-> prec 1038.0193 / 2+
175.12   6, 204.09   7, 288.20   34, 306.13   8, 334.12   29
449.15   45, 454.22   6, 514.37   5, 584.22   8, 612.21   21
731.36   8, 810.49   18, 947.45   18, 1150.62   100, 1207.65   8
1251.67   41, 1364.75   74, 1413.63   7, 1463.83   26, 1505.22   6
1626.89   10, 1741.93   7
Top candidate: M(ox)WDYVLTPQDILFVYR 0.75; or MW(ox)DYVLTPQDILFVYR 0.25
Ion assignments (best match):
| m/z | ion |
|---|---|
| 175.12 | y(1) |
| 306.13 | a(2) |
| 334.12 | b(2) |
| 449.15 | b(3) |
| 584.22 | a(4) |
| 612.21 | b(4) |
| 810.49 | y(6) |
| 1150.62 | y(9) |
| 1251.67 | y(10) |
| 1364.75 | y(11) |
| 1463.83 | y(12) |
| 1626.89 | y(13) |
| 1741.93 | y(14) |

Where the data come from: The peptides come from proteins digested with trypsin. Analysis was carried out on Q Exactive Plus.